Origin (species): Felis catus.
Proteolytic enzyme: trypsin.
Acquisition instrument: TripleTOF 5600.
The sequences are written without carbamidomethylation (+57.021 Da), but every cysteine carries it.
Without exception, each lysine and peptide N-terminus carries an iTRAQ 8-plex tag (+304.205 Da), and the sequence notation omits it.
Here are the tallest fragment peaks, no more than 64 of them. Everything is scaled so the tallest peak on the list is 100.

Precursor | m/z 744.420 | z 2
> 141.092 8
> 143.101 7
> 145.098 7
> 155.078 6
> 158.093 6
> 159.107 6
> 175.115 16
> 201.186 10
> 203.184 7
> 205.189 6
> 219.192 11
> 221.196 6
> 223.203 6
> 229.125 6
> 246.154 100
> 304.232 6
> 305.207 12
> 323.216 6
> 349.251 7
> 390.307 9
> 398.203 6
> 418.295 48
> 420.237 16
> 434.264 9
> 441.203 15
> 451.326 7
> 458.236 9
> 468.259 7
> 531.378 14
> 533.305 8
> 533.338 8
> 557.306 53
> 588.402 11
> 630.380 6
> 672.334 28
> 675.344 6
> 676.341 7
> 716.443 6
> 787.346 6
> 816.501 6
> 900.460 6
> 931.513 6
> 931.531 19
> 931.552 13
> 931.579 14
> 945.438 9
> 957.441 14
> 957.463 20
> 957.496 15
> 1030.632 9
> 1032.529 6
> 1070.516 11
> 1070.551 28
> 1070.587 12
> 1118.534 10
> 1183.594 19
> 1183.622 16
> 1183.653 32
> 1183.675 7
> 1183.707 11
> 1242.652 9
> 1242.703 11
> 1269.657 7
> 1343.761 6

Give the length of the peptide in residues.
A total of 11 residues.

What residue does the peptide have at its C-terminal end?
R = arginine.

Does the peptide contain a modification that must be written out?
Nope.

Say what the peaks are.
158.093 is y1-17, 229.125 is y2-17, 246.154 is y2, 390.307 is a1, 418.295 is b1, 441.203 is y4-17, 458.236 is y4, 531.378 is b2, 557.306 is y5, 588.402 is b3, 672.334 is y6, 787.346 is y7, 816.501 is b5, 900.460 is y8, 931.531 is b6, 957.463 is y9, 1070.551 is y10, 1242.703 is b9

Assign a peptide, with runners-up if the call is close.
{"LIGIDDVPDAR": "99%"}

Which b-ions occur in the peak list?
b1, b2, b3, b5, b6 and b9.